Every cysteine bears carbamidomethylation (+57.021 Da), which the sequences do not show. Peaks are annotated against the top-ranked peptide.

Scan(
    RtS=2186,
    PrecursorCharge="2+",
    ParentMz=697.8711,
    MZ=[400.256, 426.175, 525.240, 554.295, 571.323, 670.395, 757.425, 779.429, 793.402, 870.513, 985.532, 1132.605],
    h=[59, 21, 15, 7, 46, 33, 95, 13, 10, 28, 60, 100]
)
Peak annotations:
- y4, 400.256
- y6 +GN, 571.323
- y7 +V, 670.395
- y8 +S, 757.425
- y9 +I, 870.513
- y10 +D, 985.532
- y11 +F, 1132.605
- b4, 525.240
- y6-NH3, 554.295
Candidates, best first: {"VYFDISVGNPVGK": "high"}
Formula: C65H99N15O19
Precursor mass error: +2.5 ppm
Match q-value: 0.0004
Protein match: Photosynthetic NDH subunit of lumenal location 5, chloroplastic (PNSL5, Q9ASS6)
Position in protein: 92-104
Species: Arabidopsis thaliana
Measured neutral mass: 1393.728 Da
Residues the ladder does not order: V1-Y2, G8-N9, P10-K13

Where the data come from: Source species: Arabidopsis thaliana. The sample: strain: Col-0; time: 2.5 weeks growth; medium: soil, 16 hour photoperiod. Protein digestion was performed with trypsin. The instrument was Q Exactive.